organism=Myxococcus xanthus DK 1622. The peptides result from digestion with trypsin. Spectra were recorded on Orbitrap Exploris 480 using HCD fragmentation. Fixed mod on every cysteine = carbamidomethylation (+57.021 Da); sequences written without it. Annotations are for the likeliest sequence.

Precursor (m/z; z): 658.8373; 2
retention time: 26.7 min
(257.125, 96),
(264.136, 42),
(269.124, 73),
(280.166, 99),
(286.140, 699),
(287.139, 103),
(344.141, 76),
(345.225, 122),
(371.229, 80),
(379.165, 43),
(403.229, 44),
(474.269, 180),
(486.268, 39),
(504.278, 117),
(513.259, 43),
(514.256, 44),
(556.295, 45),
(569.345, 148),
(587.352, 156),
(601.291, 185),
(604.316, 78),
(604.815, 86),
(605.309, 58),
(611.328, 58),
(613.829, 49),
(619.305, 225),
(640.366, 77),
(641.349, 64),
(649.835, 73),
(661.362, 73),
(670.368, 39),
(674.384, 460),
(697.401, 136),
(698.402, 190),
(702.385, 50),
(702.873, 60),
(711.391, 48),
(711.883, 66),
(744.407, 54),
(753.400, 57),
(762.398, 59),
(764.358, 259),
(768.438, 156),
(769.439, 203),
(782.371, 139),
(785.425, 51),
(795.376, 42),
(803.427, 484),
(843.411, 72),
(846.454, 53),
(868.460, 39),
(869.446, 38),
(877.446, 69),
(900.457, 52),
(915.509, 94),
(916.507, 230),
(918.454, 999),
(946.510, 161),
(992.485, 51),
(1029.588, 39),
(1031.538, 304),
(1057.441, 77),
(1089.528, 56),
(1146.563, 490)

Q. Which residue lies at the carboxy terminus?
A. The residue is arginine (R).

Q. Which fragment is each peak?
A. 286.14 (b(3)); 345.23 (y(3)); 474.27 (y(4)); 514.26 (b(5)); 569.35 (y(5)-H2O); 587.35 (y(5)); 649.84 (parent-H2O++); 674.38 (y(6)); 803.43 (y(7)); 843.41 (b(8)); 918.45 (y(8)); 1031.54 (y(9)); 1146.56 (y(10))

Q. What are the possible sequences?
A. GLDLDESLEVAR, probability 0.99